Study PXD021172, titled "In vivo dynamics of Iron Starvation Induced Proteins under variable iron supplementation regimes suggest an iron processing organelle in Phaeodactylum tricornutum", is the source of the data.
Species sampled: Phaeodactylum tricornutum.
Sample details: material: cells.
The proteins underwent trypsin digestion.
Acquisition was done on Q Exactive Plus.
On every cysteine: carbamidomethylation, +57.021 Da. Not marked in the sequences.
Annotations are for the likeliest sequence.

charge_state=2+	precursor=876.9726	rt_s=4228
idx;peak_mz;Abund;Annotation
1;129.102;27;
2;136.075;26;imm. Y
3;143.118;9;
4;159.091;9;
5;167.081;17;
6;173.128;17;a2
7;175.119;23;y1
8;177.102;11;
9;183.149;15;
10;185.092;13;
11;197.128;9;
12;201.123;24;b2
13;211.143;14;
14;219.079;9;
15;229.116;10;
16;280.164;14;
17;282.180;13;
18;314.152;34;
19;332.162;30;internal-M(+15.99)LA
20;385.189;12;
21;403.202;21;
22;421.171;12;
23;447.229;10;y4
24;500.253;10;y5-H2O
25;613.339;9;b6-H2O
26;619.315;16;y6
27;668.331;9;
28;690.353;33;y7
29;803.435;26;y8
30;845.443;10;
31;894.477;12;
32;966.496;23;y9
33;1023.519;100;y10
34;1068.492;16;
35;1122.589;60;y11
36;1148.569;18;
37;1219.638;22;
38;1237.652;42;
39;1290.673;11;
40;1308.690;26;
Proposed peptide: ISM(+15.99)LAVVGYIATATGNR
Confidence in the match: 0.99
Molecular formula: C76H129N21O24S
Explained intensity: 50%
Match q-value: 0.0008
Organism: Phaeodactylum tricornutum
Precursor neutral mass: 1751.931 Da